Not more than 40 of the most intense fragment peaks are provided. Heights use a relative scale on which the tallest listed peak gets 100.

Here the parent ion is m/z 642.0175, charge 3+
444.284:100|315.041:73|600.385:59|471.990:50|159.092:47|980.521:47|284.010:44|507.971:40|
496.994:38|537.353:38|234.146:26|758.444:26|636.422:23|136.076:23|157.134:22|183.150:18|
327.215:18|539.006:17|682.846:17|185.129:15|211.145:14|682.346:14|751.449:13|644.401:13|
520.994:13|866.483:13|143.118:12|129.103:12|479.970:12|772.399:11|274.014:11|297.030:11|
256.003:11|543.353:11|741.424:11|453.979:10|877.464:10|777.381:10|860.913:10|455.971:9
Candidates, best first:
- RGLPLVDDGGWNTVPISK | secure, 99%
Theoretical neutral mass: 1923.0214 Da
Precursor error: +4.8 ppm
Share of listed intensity explained: 47%
Source protein: Eukaryotic translation initiation factor 4 gamma 1 (EIF4G1, Q04637)
Location: 1042-1059
Protein's organism: Homo sapiens
Precursor neutral mass: 1923.031 Da
Stretches of unproven order: R1-L3, P4-L5, P15-I16, S17-K18
Matched peaks:
444.284:100 (y4+)|315.041:73 (unassigned)|600.385:59 (unassigned)|471.990:50 (unassigned)|159.092:47 (imm(W))|980.521:47 (b10+)|284.010:44 (unassigned)|507.971:40 (unassigned)|
496.994:38 (unassigned)|537.353:38 (b5+)|234.146:26 (y2+)|758.444:26 (y7+)|636.422:23 (b6+)|136.076:23 (unassigned)|157.134:22 (unassigned)|183.150:18 (internal-LP-CO)|
327.215:18 (b3+)|539.006:17 (unassigned)|682.846:17 (b13-H2O++ 13C)|185.129:15 (unassigned)|211.145:14 (internal-LP)|682.346:14 (b13-H2O++)|751.449:13 (b7+)|644.401:13 (y6+)|
520.994:13 (unassigned)|866.483:13 (b8+)|143.118:12 (unassigned)|129.103:12 (y1-H2O+)|479.970:12 (unassigned)|772.399:11 (unassigned)|274.014:11 (unassigned)|297.030:11 (unassigned)|
256.003:11 (unassigned)|543.353:11 (y5+)|741.424:11 (y7-NH3+)|453.979:10 (unassigned)|877.464:10 (unassigned)|777.381:10 (unassigned)|860.913:10 (unassigned)|455.971:9 (unassigned)

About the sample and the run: The sample originates from Homo sapiens. The data were collected using HCD fragmentation.